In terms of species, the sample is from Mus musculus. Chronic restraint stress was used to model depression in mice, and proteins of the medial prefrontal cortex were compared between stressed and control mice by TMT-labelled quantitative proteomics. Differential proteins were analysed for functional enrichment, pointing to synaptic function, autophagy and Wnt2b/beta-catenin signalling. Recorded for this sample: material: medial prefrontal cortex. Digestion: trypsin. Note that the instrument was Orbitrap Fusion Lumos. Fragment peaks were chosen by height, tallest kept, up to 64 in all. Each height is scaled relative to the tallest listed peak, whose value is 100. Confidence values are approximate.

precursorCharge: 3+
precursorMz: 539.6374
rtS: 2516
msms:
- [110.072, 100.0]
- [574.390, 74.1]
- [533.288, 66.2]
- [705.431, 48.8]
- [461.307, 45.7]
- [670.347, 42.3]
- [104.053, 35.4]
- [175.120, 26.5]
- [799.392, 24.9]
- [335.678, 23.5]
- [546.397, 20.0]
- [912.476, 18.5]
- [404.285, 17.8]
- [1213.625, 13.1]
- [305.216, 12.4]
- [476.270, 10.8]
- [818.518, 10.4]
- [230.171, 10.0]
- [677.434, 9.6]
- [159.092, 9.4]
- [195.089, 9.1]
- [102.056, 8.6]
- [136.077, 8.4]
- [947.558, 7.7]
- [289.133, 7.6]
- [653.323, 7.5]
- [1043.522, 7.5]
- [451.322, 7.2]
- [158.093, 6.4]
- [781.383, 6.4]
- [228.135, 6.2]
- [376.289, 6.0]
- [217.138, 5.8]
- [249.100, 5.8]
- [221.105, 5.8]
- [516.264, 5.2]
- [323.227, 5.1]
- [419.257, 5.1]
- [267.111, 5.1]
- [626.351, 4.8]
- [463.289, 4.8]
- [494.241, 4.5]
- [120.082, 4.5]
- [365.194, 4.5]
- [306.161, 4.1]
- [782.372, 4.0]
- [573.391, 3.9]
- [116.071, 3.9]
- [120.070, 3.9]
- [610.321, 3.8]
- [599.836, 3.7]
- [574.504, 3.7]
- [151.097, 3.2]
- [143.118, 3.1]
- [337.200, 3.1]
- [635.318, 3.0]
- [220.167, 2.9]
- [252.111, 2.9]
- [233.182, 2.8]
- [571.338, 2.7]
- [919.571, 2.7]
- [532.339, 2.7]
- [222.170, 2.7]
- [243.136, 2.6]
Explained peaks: 175.120: y1; 306.161: y2; 476.270: y4; 533.288: y5; 670.347: y6; 335.678: y6^2+; 799.392: y7; 912.476: y8; 1043.522: y9; 1213.625: y11; 404.285: b1; 461.307: b2; 574.390: b3; 705.431: b4; 818.518: b5; 947.558: b6; 599.836: b9^2+; 158.093: y1-17; 289.133: y2-17; 516.264: y5-17; 653.323: y6-17; 781.383: y7-18; 782.372: y7-17; 376.289: a1; 546.397: a3; 677.434: a4; 919.571: a6; 195.089: internal HG; 228.135: internal GGL; 243.136: internal LE; 249.100: internal EH-18; 252.111: internal HGG; 267.111: internal EH; 365.194: internal HGGL; 102.056: immonium E; 104.053: immonium M; 110.072: immonium H; 305.216: tag ion
Peptide candidates:
1. (tmtpro)-VGLMLEHGGLMR (very high, 99%)
Modifications: a TMTpro tag on the N-terminus | Formula: C64[13C]7H122N18[15N]2O18S2 | Theoretical neutral mass: 1615.8863 Da | Precursor error: +2.5 ppm | Share of listed intensity explained: 86% | Organism: Mus musculus | Order not shown by the fragments: none